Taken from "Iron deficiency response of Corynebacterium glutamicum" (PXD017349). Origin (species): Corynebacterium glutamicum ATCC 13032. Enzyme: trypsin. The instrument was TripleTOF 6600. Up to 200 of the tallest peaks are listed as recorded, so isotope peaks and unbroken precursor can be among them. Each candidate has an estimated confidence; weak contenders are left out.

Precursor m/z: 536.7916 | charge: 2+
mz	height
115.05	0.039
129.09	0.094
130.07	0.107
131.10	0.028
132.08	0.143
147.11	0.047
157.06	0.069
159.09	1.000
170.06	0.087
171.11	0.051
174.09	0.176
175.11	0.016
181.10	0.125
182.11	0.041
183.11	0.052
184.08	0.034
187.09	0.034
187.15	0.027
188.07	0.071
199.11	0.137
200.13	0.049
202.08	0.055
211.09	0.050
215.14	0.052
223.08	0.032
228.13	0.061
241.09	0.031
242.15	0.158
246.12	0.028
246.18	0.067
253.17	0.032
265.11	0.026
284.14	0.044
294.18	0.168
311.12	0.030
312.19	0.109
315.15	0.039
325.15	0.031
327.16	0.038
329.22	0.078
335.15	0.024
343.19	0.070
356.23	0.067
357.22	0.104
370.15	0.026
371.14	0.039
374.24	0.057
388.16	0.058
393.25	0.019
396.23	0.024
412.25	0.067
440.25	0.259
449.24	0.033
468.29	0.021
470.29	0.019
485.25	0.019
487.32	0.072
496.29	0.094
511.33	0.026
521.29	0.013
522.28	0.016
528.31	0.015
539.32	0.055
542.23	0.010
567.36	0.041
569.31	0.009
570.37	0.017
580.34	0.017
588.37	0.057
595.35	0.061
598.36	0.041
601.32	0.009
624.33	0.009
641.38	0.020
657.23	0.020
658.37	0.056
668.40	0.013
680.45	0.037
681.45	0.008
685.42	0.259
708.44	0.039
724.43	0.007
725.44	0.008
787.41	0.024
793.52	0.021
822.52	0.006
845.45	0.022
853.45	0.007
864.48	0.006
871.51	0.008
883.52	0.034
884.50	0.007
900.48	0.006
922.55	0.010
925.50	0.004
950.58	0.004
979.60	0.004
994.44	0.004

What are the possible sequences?
NSWPTLQVK - 99%

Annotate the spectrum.
y1 at 147.11; y2 at 246.18; y3 at 374.24; y4 at 487.32; y5 at 588.37; y6 at 685.42; y7 at 871.51; b2 at 202.08; b3 at 388.16; y3-H2O at 356.23; y3-NH3 at 357.22; y4-NH3 at 470.29; y5-H2O at 570.37; y6-NH3 at 668.40; b3-H2O at 370.15; b3-NH3 at 371.14; a2 at 174.09; int. PTL-H2O at 294.18; int. PTL at 312.19; int. PTLQ at 440.25; int. PTLQV at 539.32; immonium W at 159.09
Probable second peptide in the scan: LRPEVLLEGQQVAR, 3+, precursor 536.65. Ions: b4 at 496.29; b5 at 595.35; y6 at 658.37; b6 at 708.44; y7 at 787.41; b8 at 950.58